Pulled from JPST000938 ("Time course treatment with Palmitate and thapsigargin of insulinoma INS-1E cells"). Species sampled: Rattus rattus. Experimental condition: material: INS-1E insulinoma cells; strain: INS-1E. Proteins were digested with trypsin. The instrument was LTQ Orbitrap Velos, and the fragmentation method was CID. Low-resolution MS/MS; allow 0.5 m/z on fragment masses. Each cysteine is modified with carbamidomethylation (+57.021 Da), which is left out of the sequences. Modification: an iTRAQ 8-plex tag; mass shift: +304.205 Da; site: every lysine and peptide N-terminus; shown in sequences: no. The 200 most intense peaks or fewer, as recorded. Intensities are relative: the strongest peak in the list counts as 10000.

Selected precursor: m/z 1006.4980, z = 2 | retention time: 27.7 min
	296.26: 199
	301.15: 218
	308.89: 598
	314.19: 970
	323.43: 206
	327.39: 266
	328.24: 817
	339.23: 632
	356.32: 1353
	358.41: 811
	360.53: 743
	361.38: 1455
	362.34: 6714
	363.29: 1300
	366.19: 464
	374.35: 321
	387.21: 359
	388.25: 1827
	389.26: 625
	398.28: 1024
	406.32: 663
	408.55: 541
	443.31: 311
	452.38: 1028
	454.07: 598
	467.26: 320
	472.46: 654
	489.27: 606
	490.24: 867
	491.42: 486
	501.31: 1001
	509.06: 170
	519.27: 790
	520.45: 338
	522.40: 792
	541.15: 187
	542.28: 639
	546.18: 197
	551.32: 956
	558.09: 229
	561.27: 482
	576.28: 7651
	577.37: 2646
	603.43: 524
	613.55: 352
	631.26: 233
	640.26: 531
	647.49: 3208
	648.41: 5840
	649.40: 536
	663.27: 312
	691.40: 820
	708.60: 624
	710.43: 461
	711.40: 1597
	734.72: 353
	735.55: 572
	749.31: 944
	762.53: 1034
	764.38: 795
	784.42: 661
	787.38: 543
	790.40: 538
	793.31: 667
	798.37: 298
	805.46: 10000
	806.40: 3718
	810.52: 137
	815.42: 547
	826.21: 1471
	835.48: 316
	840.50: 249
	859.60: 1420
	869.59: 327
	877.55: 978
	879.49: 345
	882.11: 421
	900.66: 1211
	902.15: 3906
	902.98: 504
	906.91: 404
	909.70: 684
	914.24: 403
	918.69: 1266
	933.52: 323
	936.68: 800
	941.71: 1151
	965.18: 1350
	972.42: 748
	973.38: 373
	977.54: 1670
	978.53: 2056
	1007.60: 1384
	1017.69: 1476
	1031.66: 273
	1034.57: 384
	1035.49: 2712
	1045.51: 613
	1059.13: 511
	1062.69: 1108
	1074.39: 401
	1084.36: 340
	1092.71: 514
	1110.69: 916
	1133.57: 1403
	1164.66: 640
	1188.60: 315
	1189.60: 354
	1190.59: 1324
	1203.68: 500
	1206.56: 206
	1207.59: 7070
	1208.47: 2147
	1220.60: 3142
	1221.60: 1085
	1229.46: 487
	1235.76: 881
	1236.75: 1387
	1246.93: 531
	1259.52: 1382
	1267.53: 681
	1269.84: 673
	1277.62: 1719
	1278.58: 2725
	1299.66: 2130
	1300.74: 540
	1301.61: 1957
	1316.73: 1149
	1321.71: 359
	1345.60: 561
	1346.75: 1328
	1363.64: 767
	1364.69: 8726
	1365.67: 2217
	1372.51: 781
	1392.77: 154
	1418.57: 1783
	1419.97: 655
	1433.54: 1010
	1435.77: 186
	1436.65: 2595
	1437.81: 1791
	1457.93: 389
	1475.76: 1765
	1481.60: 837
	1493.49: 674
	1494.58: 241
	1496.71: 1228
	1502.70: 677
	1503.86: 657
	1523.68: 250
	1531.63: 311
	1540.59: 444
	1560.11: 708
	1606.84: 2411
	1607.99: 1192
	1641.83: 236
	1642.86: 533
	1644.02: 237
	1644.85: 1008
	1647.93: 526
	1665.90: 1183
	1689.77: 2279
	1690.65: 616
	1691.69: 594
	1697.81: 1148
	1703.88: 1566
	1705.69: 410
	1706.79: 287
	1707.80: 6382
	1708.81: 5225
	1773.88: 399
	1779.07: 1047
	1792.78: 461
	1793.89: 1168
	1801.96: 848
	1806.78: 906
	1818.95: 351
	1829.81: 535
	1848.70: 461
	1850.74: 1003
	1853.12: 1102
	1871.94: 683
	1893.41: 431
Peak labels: 489.27 y5 | 576.28 y6 +S | 691.40 y7 +D | 805.46 y9 +GG | 977.54 y11 +GD | 1133.57 y13 +GV | 1220.60 y14 +S | 1277.62 y15 +G | 1364.69 y16 +S | 1606.84 y18 +LE | 406.32 b1 +T | 519.27 b2 +L | 648.41 b3 +E | 735.55 b4 +S | 879.49 b6 +GS | 936.68 b7 +G | 1035.49 b8 +V | 1092.71 b9 +G | 1207.59 b10 +D | 1321.71 b12 +GG | 1436.65 b13 +D | 1523.68 b14 +S | 328.24 y3-17 | 787.38 y9-18 | 1259.52 y15-18 | 501.31 b2-18 | 918.69 b7-18 | 1017.69 b8-18 | 1189.60 b10-18 | 1418.57 b13-18 | 764.38 a5 | 520.45 b2 isotope | 577.37 y6 isotope | 649.40 b3 isotope | 806.40 y9 isotope | 1208.47 b10 isotope | 1221.60 y14 isotope | 1365.67 y16 isotope | 1437.81 b13 isotope | 1607.99 y18 isotope
Interpretation: TLESGSGVGDGGDSGSGLR, probability 99%
Modifications: only the fixed ones
Elemental formula: C73[13C]7H134N25[15N]O34
Precursor mass error: +2.7 ppm
Bonds covered: 13 of 18
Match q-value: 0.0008
From protein: 55 kDa erythrocyte membrane protein (Mpp1, Q6F6B2)